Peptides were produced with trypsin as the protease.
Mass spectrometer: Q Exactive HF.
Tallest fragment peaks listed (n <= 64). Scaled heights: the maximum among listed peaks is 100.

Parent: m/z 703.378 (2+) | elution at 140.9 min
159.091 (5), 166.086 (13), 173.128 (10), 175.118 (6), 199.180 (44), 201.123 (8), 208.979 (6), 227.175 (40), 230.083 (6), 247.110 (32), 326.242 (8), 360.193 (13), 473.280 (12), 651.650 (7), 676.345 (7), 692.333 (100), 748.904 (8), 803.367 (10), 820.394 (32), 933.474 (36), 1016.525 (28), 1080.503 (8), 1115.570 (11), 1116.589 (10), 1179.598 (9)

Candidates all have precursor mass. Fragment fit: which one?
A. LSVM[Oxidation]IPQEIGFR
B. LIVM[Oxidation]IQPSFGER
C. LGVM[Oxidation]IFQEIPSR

Answer: B
Count of matched b and y ions: 2 for A, 8 for B and 1 for C.

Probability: 0.99
Peak annotations: 175.118 (y1) | 199.180 (a2) | 227.175 (b2) | 247.110 (int(VM[Oxidation])) | 326.242 (b3) | 360.193 (int(IVM[Oxidation])) | 473.280 (b4) | 692.333 (y6) | 803.367 (y7-NH3) | 820.394 (y7) | 933.474 (y8) | 1080.503 (y9)